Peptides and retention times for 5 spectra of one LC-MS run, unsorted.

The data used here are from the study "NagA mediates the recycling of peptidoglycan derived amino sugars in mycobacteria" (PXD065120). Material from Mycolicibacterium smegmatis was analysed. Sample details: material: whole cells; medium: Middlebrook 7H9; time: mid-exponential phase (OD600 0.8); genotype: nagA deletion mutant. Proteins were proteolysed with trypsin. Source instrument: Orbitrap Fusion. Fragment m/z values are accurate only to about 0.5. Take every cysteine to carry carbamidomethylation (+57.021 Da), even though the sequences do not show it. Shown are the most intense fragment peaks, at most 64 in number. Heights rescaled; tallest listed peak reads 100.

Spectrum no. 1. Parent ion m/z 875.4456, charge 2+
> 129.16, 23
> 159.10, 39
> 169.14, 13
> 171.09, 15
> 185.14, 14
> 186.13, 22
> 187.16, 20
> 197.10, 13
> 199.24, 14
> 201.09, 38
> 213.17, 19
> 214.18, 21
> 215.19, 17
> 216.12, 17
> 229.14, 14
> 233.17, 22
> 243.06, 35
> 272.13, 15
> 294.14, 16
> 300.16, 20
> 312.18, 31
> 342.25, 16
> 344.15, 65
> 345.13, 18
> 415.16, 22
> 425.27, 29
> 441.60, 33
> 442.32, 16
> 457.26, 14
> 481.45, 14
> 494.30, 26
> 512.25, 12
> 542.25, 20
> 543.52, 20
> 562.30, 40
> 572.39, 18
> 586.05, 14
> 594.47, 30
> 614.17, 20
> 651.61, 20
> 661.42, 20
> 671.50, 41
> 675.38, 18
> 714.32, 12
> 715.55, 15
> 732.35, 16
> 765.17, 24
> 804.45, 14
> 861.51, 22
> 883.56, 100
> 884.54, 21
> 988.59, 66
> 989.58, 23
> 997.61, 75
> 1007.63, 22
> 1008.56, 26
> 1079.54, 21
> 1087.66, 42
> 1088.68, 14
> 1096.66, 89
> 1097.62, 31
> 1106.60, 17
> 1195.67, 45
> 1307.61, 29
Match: EVTIIDAFEAVGACVR - 99%
Marked peaks: 201.09 (a2); 229.14 (b2); 312.18 (b3-H2O); 415.16 (a4); 425.27 (b4-H2O); 562.30 (y5); 661.42 (y6); 671.50 (b6); 714.32 (y7-H2O or a7); 732.35 (y7); 861.51 (y8); 1008.56 (y9); 1079.54 (y10); 1307.61 (y12)
RT: 105.4 min

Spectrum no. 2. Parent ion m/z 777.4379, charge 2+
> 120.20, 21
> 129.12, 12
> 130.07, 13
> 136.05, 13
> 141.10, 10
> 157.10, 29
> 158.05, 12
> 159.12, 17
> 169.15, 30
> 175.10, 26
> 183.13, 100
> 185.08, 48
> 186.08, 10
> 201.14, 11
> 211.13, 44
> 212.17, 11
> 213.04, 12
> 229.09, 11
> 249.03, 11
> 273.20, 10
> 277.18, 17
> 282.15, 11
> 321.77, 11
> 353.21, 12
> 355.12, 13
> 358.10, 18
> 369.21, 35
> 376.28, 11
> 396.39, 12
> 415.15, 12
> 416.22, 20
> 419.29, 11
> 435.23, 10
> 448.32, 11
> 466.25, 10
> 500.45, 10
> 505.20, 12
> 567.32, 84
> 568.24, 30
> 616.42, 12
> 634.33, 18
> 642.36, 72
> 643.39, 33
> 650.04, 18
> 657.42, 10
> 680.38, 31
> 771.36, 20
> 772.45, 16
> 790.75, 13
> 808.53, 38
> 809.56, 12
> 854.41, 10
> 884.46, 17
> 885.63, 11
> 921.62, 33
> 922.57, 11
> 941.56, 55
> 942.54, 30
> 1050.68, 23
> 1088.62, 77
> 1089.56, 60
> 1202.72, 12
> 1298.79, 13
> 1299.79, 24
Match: ALAPIFGLEPEQIR - 99%
Marked peaks: 120.20 (Imm-F); 157.10 (a2 or y1-H2O); 175.10 (y1); 185.08 (b2); 353.21 (b4); 416.22 (y3); 448.32 (b5-H2O); 466.25 (b5); 642.36 (y5); 643.39 (y5 13C); 650.04 (y11++); 771.36 (y6); 884.46 (y7); 885.63 (y7 13C); 941.56 (y8); 942.54 (y8 13C); 1088.62 (y9); 1089.56 (y9 13C); 1298.79 (y11)
RT: 93.2 min

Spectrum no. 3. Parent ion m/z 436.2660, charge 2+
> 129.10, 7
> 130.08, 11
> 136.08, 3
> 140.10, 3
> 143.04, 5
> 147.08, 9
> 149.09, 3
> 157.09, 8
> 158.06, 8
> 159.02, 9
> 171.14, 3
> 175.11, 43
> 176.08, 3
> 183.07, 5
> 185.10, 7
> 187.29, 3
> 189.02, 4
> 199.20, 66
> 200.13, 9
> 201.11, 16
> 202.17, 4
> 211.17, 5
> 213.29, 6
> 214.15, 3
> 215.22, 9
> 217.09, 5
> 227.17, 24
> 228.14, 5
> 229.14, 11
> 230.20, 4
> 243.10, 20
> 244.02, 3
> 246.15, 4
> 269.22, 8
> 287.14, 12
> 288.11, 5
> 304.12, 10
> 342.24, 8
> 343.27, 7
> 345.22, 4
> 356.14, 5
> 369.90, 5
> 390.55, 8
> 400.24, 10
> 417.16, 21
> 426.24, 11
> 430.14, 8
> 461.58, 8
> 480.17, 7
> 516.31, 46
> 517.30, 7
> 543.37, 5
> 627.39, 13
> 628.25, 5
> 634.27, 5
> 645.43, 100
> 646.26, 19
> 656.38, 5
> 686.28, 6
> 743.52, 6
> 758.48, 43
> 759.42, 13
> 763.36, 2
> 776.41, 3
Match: ILEVIER - 99%
Marked peaks: 157.09 (y1-H2O); 158.06 (y1-NH3); 175.11 (y1); 199.20 (a2); 227.17 (b2); 287.14 (y2-NH3); 304.12 (y2); 356.14 (b3); 400.24 (y3-NH3); 417.16 (y3); 516.31 (y4); 517.30 (y4 13C); 627.39 (y5-H2O); 645.43 (y5); 646.26 (y5 13C); 758.48 (y6); 759.42 (y6 13C)
RT: 45.0 min

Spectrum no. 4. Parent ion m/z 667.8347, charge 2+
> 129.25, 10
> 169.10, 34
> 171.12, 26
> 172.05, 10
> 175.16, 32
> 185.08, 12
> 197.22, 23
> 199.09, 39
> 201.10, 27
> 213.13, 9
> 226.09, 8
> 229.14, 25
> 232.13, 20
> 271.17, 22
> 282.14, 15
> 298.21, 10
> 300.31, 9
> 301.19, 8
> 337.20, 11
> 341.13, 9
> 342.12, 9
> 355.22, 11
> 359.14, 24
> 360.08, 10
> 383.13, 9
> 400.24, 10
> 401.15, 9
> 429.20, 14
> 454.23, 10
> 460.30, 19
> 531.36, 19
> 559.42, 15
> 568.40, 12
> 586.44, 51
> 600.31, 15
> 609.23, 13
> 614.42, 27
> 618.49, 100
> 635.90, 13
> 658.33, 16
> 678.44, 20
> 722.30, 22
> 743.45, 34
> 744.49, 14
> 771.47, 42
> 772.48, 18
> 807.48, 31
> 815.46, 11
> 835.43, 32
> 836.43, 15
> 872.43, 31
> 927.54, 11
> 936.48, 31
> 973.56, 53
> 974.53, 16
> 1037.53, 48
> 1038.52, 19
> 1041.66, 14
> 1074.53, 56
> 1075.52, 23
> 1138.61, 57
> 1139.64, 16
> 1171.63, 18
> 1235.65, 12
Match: VPTTEEM(ox)ATALR - 99%
Marked peaks: 169.10 (a2); 175.16 (y1); 197.22 (b2); 271.17 (y2-NH3); 298.21 (b3); 359.14 (y3); 460.30 (y4); 531.36 (y5); 618.49 (y11++); 678.44 (y6); 807.48 (y7); 936.48 (y8); 1037.53 (y9); 1038.52 (y9 13C); 1138.61 (y10); 1139.64 (y10 13C); 1235.65 (y11)
RT: 31.1 min

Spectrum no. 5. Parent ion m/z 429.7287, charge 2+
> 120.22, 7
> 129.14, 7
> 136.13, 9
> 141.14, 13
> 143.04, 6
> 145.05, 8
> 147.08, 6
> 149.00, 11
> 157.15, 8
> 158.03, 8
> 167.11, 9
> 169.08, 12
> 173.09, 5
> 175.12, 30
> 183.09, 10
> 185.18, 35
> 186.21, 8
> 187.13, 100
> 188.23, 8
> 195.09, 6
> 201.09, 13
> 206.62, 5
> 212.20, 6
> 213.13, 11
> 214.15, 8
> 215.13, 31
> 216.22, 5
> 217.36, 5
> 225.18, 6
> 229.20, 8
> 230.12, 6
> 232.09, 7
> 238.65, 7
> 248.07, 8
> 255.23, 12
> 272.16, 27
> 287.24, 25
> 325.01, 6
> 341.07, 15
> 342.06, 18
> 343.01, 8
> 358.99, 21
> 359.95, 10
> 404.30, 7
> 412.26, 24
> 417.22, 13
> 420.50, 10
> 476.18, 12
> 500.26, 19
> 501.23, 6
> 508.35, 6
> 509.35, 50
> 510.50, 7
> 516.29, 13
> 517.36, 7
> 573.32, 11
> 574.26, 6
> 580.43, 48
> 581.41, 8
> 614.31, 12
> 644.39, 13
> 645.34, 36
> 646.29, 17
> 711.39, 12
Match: TLAPPM(ox)GR - 98%
Marked peaks: 157.15 (y1-H2O); 175.12 (y1); 187.13 (a2); 215.13 (b2); 232.09 (y2); 238.65 (y4++); 287.24 (y5++); 476.18 (y4); 573.32 (y5); 644.39 (y6)
RT: 23.7 min